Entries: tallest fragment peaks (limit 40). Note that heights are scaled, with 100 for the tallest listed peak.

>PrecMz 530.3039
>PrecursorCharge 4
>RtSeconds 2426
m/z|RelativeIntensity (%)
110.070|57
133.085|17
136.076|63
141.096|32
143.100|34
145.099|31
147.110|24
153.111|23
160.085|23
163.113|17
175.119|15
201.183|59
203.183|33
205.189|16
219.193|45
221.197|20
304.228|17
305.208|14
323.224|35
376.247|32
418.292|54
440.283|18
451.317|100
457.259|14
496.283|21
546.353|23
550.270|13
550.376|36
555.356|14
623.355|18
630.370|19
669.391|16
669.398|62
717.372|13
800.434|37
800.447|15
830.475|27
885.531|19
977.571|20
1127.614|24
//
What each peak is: y1 +K[+304.2054] at 451.317, y2 +V at 550.376, b1 +[+304.2054]-L at 418.292, b2 +H at 555.356, b3 +N at 669.398, b4 +M at 800.434, b5^2+ +I at 457.259, b7 +VD at 1127.614, imm(H) at 110.070, tag ion at 305.208
Top candidate: [+304.2054]-LHNMIVDLDNVVK[+304.2054]
Match confidence: very likely, 90%
Could also be: none close
Calculated monoisotopic mass: 2117.2128 Da
Explained intensity: 35%
Bonds covered: 8 of 12
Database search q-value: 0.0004
Organism: Mus musculus
Observed mass: 2117.186 Da
Residues whose order the peaks leave open: V6-D7, L8-V11

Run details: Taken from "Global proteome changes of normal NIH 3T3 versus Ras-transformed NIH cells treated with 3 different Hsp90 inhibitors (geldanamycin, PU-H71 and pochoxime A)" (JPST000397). organism=Mus musculus. The sample: material: cultured fibroblast cells; time: 24 h treatment; medium: DMEM with 10% fetal bovine serum; mixed in run: normal NIH-3T3 and Ras-transformed NIH-3T3 cells treated with vehicle (DMSO), geldanamycin, PU-H71 or pochoxime A. Digestion was done with trypsin. Spectra from TripleTOF 5600.